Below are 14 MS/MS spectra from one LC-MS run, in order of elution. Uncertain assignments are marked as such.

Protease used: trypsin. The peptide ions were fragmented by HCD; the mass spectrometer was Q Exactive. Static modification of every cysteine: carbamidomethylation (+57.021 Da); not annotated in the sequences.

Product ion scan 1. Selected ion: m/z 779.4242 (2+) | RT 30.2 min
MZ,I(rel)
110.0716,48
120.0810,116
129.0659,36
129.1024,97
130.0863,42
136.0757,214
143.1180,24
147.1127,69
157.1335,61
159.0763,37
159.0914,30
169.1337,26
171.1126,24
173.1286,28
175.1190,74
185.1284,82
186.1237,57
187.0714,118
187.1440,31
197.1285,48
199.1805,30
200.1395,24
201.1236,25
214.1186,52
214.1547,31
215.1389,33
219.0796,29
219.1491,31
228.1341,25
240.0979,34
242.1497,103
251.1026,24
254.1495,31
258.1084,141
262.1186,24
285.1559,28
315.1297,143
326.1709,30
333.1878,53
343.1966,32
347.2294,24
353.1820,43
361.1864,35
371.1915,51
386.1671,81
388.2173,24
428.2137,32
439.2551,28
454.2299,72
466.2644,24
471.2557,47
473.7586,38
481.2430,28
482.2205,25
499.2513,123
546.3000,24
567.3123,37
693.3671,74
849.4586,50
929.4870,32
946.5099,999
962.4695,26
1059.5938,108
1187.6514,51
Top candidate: VAGE[Methyl]QLPGVFNVSAR [likely]
Identified fragments:
120.0810: imm(F)
129.0659: int AG
143.1180: a2
159.0763: int SA
171.1126: b2
175.1190: y1
186.1237: int NV-28
200.1395: a3
214.1186: int NV
214.1547: int QL-28
228.1341: b3
242.1497: int QL
254.1495: int PGV
262.1186: int FN
333.1878: y3
343.1966: a4
353.1820: b4-18
361.1864: int VFN
371.1915: b4
471.2557: a5
473.7586: y9^2
481.2430: b5-18
482.2205: b5-17
499.2513: b5
546.3000: y5
693.3671: y6
849.4586: y8
929.4870: y9-17
946.5099: y9
1059.5938: y10
1187.6514: y11

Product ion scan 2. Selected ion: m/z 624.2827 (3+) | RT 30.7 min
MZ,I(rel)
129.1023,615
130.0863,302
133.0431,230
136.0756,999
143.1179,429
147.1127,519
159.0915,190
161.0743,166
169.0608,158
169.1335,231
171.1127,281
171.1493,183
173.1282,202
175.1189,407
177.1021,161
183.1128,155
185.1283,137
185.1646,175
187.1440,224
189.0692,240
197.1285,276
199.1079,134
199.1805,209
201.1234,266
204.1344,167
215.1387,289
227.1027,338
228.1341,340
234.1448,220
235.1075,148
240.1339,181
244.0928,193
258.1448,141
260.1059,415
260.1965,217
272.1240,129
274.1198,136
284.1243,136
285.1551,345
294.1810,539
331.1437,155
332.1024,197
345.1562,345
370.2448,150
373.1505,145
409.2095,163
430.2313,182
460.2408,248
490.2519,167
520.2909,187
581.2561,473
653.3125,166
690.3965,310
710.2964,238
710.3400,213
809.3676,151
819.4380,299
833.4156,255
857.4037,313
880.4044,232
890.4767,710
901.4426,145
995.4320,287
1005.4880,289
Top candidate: VQGLCGNFN[Deamidated]GLEGDDFK [very likely]
Error: +3.2 ppm
Explained intensity: 28%
Stretches of unproven order: V1-Q2, L4-F8, G10-L11, G13-D14
Identified fragments:
129.1023: y1-18
130.0863: y1-17
133.0431: imm(C(cam))
147.1127: y1
228.1341: b2
285.1551: b3
294.1810: y2
331.1437: int GLC
332.1024: int CGN
409.2095: y3
581.2561: y5
710.2964: y6
880.4044: y8
995.4320: y9

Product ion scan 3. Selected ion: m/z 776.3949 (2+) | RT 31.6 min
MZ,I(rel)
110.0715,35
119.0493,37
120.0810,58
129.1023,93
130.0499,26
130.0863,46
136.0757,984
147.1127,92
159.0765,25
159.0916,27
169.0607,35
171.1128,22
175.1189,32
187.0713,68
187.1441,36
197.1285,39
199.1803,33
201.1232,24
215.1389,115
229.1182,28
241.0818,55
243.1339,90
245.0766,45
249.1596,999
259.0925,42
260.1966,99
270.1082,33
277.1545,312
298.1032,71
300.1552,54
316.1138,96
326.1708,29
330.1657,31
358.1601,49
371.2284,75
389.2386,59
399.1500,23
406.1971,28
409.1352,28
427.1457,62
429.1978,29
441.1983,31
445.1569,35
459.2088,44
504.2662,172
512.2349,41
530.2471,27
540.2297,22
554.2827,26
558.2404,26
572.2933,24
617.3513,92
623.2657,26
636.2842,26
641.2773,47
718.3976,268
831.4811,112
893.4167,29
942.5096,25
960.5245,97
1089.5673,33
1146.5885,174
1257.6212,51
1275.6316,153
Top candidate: no reliable match

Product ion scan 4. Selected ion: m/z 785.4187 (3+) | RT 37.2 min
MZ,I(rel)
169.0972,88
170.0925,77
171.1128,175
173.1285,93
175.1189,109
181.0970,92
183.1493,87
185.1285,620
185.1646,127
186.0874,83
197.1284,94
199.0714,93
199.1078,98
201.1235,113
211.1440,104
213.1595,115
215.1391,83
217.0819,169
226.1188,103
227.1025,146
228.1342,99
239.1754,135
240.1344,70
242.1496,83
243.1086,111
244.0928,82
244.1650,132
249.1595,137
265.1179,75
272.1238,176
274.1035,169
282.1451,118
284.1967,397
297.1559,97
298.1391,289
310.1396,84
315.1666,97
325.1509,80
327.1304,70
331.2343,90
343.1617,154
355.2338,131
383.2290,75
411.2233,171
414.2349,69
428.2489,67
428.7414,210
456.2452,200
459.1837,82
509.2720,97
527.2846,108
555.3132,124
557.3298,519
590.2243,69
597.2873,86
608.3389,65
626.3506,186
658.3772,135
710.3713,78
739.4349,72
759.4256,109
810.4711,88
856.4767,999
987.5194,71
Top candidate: ALVAN[Deamidated]GVIAVSEGANMPTTPEAIK [very likely]
Error: +6.1 ppm
Explained intensity: 68%
Stretches of unproven order: A1-L2, N5-G6, V10-N15, P20-E21, A22-K24
Identified fragments:
171.1128: int VA
181.0970: int PT-18
185.1285: b2
185.1646: int LV-28
186.0874: int AN
199.0714: int SE-18
199.1078: int PT
213.1595: int LV
217.0819: int SE
227.1025: int PE
243.1086: int GAN
244.0928: int AN[Deamidated]G
272.1238: int N[Deamidated]GV
274.1035: int SEG
284.1967: b3
298.1391: int PEA
331.2343: y3
343.1617: int VAN[Deamidated]G
355.2338: b4
411.2233: int PEAI
428.7414: y8^2
509.2720: b6-18
527.2846: b6
557.3298: y5
597.2873: int PTTPEA
608.3389: b7-18
626.3506: b7
658.3772: y6
739.4349: b8
759.4256: y7
810.4711: b9
856.4767: y8
987.5194: y9

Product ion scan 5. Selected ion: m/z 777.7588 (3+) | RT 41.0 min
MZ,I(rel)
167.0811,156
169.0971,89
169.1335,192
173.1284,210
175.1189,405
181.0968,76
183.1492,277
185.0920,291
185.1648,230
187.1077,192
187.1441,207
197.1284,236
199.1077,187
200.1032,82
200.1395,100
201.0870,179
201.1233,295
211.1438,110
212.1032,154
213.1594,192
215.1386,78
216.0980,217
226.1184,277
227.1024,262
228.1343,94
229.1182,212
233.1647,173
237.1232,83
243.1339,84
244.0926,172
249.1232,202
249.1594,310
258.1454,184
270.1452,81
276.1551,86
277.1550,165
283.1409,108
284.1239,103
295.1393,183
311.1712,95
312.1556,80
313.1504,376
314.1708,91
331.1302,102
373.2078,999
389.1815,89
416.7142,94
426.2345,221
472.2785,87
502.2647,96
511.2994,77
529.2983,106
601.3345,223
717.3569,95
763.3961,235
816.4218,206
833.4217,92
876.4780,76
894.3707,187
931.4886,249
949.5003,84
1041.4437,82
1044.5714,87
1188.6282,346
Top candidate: DSKPQYLVLVPSQLYAGVPEK [near certain]
Error: +1.0 ppm
Explained intensity: 34%
Termini: one end was not made by the enzyme
Stretches of unproven order: D1-L7, P11-Q13, Y15-A16, E20-K21
Identified fragments:
187.1077: y3^2
228.1343: int AGV
258.1454: y2-18
276.1551: y2
313.1504: b3-18
373.2078: y3
389.1815: int PQY
416.7142: b7^2
426.2345: int PSQL
472.2785: y4
502.2647: int PQYL
529.2983: y5
601.3345: int PQYLV
763.3961: y7
876.4780: y8
931.4886: b8
1044.5714: b9
1188.6282: y11

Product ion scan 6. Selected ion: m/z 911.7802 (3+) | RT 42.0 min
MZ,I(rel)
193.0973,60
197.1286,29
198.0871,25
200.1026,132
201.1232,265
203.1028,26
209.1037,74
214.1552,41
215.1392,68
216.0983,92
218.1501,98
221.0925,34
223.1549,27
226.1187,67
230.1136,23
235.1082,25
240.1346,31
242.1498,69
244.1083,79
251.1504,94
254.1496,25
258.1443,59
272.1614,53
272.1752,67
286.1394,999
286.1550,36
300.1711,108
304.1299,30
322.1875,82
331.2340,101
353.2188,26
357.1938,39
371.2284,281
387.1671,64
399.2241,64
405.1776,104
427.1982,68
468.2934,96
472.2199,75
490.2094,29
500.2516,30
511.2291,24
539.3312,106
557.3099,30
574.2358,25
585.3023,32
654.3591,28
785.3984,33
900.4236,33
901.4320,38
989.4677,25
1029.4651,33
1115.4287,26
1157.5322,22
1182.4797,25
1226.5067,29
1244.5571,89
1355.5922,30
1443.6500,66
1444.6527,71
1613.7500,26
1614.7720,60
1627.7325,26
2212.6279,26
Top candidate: LGDIWGFTTIGIAQSQ[Deamidated]EEMDAHLAK with an M+1 precursor [toss-up]; LGDIWGFTTIGIAQ[Deamidated]SQEEMDAHLAK with an M+1 precursor [long shot]; LGDIWGFTTIGIAQSQEEMDAHLAK with an M+2 precursor [long shot]
The extra dalton could be deamidation or an isotope peak.
Identified fragments (first sequence):
197.1286: int TI-18
198.0871: int QS-18
200.1026: int AQ
201.1232: y2-17
203.1028: int TT
209.1037: int AH
215.1392: int TI
216.0983: int QS
218.1501: y2
223.1549: int HL-28
242.1498: int GIA
244.1083: int WG
251.1504: int HL
254.1496: int TIG-18
258.1443: a3
272.1614: int TIG
272.1752: int IW-28
286.1394: b3
300.1711: int IW
322.1875: int AHL
331.2340: y3
357.1938: int IWG
371.2284: a4
399.2241: b4
468.2934: y4
472.2199: int GDIW
539.3312: y5
557.3099: a5
585.3023: b5
654.3591: y6
785.3984: y7

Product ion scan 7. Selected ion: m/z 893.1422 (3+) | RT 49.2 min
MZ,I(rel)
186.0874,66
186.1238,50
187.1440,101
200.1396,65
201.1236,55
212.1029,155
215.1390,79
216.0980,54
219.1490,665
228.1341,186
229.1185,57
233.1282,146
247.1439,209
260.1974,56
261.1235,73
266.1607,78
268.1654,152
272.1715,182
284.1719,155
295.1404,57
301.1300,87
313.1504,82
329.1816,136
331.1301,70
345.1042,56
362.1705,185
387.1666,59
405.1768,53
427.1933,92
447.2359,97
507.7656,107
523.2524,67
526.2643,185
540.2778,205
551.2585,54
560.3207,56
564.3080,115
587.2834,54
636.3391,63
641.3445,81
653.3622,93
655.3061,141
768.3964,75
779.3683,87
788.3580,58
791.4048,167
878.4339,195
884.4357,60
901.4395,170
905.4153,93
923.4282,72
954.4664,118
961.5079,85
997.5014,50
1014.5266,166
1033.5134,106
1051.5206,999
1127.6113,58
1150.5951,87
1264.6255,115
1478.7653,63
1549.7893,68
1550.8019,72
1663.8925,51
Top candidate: FVDPNTNIILATLNVPYGSSLYHK with an M+1 precursor [near certain]
Explained intensity: 72%
Stretches of unproven order: F1-V2, P4-N7, T12-L13, G18-S20, H23-K24
Identified fragments:
187.1440: int TL-28
200.1396: int NI-28
201.1236: int SL
212.1029: int PN
215.1390: int TL
216.0980: int NT
219.1490: a2
228.1341: int NI
233.1282: int PY-28
247.1439: b2
261.1235: int PY
266.1607: y2-18
284.1719: y2
295.1404: int PNT-18
301.1300: int YH
313.1504: int PNT
329.1816: int TNI
362.1705: b3
405.1768: int PYGS
427.1933: int PNTN
447.2359: y3
526.2643: y9^2
540.2778: int PNTNI
560.3207: y4
653.3622: int PNTNII
788.3580: b7
791.4048: y7
901.4395: b8
954.4664: y8
997.5014: b9-17
1014.5266: b9
1033.5134: y9-18
1051.5206: y9
1127.6113: b10
1150.5951: y10
1264.6255: y11
1478.7653: y13
1549.7893: y14
1550.8019: y14 M+1

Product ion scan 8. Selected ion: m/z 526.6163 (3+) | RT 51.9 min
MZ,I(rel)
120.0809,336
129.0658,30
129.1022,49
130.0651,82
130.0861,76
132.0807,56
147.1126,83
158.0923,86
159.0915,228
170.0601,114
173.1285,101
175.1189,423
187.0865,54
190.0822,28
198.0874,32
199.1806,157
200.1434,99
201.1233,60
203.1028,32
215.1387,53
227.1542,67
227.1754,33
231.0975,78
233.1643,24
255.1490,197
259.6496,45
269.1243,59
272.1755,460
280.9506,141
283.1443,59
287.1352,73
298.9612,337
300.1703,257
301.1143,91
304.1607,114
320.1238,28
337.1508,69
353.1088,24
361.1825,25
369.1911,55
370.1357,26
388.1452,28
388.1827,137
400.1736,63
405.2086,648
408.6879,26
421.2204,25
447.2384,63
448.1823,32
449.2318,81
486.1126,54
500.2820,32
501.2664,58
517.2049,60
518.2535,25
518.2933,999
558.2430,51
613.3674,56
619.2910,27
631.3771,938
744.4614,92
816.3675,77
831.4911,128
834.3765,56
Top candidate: WLFN[Deamidated]GQSLLLTER [very likely]
Error: +1.3 ppm
Explained intensity: 74%
Stretches of unproven order: W1-L2, N4-G5
Identified fragments:
120.0809: imm(F)
158.0923: y1-17
159.0915: imm(W)
173.1285: int SL-28
175.1189: y1
199.1806: int LL-28
201.1233: int SL
203.1028: int TE-28
215.1387: int LT
227.1754: int LL
231.0975: int TE
259.6496: y4^2
272.1755: a2
287.1352: y2-17
300.1703: b2
301.1143: int N[Deamidated]GQ
304.1607: y2
320.1238: int FN[Deamidated]G
388.1452: int N[Deamidated]GQS
388.1827: y3-17
405.2086: y3
447.2384: b3
448.1823: int FN[Deamidated]GQ
500.2820: y4-18
501.2664: y4-17
518.2933: y4
613.3674: y5-18
619.2910: b5
631.3771: y5
744.4614: y6
816.3675: b7-18
831.4911: y7
834.3765: b7

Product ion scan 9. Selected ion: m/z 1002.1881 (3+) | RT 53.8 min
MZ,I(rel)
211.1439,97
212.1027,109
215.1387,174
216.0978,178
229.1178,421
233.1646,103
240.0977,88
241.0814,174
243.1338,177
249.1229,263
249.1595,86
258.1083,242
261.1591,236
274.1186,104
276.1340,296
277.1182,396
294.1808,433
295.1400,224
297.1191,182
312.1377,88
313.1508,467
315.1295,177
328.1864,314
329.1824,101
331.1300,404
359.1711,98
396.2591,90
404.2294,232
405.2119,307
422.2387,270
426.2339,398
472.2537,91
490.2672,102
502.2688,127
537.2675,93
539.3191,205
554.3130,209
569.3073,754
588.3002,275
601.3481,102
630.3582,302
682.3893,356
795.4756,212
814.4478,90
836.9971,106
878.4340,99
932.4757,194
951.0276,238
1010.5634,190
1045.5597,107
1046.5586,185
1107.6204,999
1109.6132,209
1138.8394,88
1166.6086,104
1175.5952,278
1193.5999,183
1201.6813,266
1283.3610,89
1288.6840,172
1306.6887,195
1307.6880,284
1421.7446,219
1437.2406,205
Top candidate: FSGPLKPMTFSIFEGQEPSQIIFQFK with an M+1 precursor [very likely]
Explained intensity: 56%
Stretches of unproven order: F1-L5, P7-S11, F13-E14, G15-E17, S19-Q20, F25-K26
Identified fragments:
274.1186: b3-18
294.1808: y2
295.1400: int PSQ-18
297.1191: int EGQ-18
313.1508: int PSQ
315.1295: int EGQ
329.1824: int SQI
396.2591: int GPLK
404.2294: y3-18
405.2119: y3-17
422.2387: y3
426.2339: int PSQI
502.2688: b5
539.3191: int PSQII
554.3130: y9^2
569.3073: y4
588.3002: b11-18^2
630.3582: b6
682.3893: y5
795.4756: y6
1010.5634: y8
1107.6204: y9
1175.5952: b11-18
1193.5999: b11
1288.6840: b12-18
1306.6887: b12
1307.6880: b12 M+1
1421.7446: y12

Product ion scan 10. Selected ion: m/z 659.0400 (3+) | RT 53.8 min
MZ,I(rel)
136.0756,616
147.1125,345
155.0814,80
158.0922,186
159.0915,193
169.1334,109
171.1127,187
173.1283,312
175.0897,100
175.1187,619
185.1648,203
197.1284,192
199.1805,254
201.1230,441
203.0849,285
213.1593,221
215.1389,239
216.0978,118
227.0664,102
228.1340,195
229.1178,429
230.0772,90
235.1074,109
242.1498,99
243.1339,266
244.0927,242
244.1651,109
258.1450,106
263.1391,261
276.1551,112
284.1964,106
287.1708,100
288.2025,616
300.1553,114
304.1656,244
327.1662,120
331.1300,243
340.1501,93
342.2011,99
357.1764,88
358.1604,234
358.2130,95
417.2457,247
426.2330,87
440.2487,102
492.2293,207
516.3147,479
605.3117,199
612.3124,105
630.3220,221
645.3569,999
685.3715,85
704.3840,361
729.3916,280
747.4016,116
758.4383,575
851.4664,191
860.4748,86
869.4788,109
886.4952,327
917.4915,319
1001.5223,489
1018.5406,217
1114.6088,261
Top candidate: VGFVGSTVIIDQLEVEIR with an M+1 precursor [near certain]
Explained intensity: 42%
Stretches of unproven order: V1-F3, V4-V8
Identified fragments:
158.0922: y1-17
175.1187: y1
288.2025: y2
304.1656: b3
340.1501: int EVE-18
342.2011: int IID
357.1764: int IDQ
358.1604: int EVE
417.2457: y3
516.3147: y4
630.3220: b7-18
645.3569: y5
729.3916: b8-18
747.4016: b8
758.4383: y6
869.4788: y7-17
886.4952: y7
1001.5223: y8
1114.6088: y9

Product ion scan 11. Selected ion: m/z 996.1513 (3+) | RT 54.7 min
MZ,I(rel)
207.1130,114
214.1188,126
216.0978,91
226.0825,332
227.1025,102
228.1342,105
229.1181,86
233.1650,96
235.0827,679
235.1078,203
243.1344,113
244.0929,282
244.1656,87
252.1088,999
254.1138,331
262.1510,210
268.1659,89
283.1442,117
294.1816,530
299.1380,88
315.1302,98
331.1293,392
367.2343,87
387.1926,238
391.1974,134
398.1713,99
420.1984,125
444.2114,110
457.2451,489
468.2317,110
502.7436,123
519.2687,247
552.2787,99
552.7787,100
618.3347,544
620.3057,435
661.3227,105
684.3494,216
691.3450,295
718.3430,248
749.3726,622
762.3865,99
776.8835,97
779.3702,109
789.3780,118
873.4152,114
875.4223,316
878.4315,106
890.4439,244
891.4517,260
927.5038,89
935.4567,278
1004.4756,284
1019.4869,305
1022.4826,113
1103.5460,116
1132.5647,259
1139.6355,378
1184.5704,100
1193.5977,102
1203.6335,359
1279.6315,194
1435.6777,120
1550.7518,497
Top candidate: NHPAVVMWSVANEPSSFLEQAAYYFK with an M+1 precursor [near certain]
Explained intensity: 73%
Stretches of unproven order: N1-H2, P3-A4, V10-E13, P14-S16, F25-K26
Identified fragments:
207.1130: int SF-28
216.0978: int NE-28
226.0825: int NE-18
227.1025: int EP
235.0827: b2-17
235.1078: int SF
243.1344: int LE
244.0929: int NE
252.1088: b2
268.1659: int PAV
294.1816: y2
315.1302: int ANE
367.2343: int PAVV
398.1713: int AYY
420.1984: b4
457.2451: y3
468.2317: b8^2
502.7436: b9-18^2
519.2687: b5
552.2787: b10-18^2
552.7787: b10-18^2 M+1
618.3347: b6
620.3057: y4
661.3227: int PSSFLE
684.3494: int PAVVMW
691.3450: y5
718.3430: b13^2
749.3726: b7
762.3865: y6
873.4152: y7-17
890.4439: y7
891.4517: y7 M+1
935.4567: b8
1004.4756: b9-18
1019.4869: y8
1022.4826: b9
1103.5460: b10-18
1132.5647: y9
1279.6315: y10
1435.6777: b13
1550.7518: y13

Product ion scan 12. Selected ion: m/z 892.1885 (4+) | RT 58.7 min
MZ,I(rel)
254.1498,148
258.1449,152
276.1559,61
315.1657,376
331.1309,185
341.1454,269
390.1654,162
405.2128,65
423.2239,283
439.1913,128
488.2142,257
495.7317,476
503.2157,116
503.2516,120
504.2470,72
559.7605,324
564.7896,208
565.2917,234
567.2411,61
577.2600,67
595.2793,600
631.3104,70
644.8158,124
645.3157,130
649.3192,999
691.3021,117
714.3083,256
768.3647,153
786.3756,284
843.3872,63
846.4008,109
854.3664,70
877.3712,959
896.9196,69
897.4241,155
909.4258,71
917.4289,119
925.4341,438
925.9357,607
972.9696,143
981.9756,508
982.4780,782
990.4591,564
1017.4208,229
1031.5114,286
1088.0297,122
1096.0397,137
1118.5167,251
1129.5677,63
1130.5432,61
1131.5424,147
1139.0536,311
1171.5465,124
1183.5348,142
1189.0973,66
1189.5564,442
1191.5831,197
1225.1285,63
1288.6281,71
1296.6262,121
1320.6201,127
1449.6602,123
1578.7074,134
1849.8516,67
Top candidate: FPNEPEYIQAVSQVLGTIEEEYNKHPEFEK with an M+1 precursor [very likely]; PFNEPEYIQAVSQVLGTIEEEYNKHPEFEK with an M+1 precursor [long shot]
Two adjacent residues could be the other way round.
Explained intensity: 71%
Stretches of unproven order: F1-E4, P5-E6, S12-Q13, Y22-K24, P26-E27, E29-K30
Identified fragments (first sequence):
258.1449: y2-18
276.1559: y2
315.1657: int VSQ
341.1454: int PNE
390.1654: int PEY
405.2128: y3-18
423.2239: y3
488.2142: b4
503.2157: int PEFE
503.2516: int PEYI
567.2411: int PNEPE
631.3104: y5-18
649.3192: y5
714.3083: b6
768.3647: y6-18
786.3756: y6
846.4008: y13^2
877.3712: b7
896.9196: y14^2
897.4241: y14^2 M+1
925.4341: y15^2
925.9357: y15^2 M+1
972.9696: y16-18^2
981.9756: y16^2
982.4780: y16^2 M+1
990.4591: b8
1031.5114: y17^2
1118.5167: b9
1130.5432: y19-17^2
1139.0536: y19^2
1171.5465: b10-18
1189.5564: b10
1191.5831: y9
1288.6281: b11
1320.6201: y10
1449.6602: y11
1578.7074: y12
1849.8516: y15

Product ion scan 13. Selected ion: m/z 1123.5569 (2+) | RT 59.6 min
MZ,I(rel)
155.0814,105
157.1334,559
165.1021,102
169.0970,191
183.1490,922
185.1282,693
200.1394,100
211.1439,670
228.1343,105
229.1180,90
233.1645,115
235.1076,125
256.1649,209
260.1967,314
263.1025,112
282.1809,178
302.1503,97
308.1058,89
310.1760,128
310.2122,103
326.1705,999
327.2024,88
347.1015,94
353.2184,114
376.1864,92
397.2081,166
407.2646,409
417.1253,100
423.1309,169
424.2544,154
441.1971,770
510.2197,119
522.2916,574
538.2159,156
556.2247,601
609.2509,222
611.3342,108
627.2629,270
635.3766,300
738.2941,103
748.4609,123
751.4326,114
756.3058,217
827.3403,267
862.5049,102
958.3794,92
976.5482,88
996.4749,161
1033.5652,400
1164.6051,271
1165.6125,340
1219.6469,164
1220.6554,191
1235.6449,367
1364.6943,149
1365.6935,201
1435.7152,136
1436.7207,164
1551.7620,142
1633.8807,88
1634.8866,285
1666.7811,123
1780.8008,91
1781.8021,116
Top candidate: not identified

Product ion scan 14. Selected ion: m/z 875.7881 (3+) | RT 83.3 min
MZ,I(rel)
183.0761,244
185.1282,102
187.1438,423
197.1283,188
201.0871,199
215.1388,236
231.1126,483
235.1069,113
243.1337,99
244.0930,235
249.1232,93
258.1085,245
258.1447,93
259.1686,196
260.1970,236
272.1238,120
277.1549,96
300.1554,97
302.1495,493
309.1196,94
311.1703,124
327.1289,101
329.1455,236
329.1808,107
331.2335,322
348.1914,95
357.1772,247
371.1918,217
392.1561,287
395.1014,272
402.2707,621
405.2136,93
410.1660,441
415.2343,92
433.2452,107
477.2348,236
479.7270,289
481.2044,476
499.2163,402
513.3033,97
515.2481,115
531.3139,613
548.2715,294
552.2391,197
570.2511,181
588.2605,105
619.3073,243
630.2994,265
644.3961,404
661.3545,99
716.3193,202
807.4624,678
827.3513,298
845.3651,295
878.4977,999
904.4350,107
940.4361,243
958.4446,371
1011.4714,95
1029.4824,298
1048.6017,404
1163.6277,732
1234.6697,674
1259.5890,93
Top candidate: EAGSTAAQEIAFTIADGIAYIEAALK with an M+1 precursor [near certain]
Explained intensity: 75%
Source protein: Methylmalonyl-CoA mutase (Dia5BBH33_14380, A0A8D4UV13)
Stretches of unproven order: E1-A2, S4-A7, F12-I14, G17-I18, L25-K26
Identified fragments:
183.0761: b2-18
185.1282: int IA
187.1438: int TI-28
197.1283: int TI-18
201.0871: b2
215.1388: int TI
231.1126: int FT-18
235.1069: int AY
243.1337: int EI
244.0930: int ADG
249.1232: int FT
258.1085: b3
260.1970: y2
272.1238: int EAA
277.1549: int YI
300.1554: int IAD
327.1289: b4-18
329.1455: int AQE
331.2335: y3
348.1914: int IAY
357.1772: int IADG
371.1918: int QEI
402.2707: y4
405.2136: int GIAY
433.2452: int IAFT
477.2348: int AYIE
499.2163: b6-18
513.3033: y5-18
531.3139: y5
570.2511: b7-18
588.2605: b7
644.3961: y6
716.3193: b8
807.4624: y7
827.3513: b9-18
845.3651: b9
878.4977: y8
940.4361: b10-18
958.4446: b10
1011.4714: b11-18
1029.4824: b11
1048.6017: y10
1163.6277: y11
1234.6697: y12
1259.5890: b13-18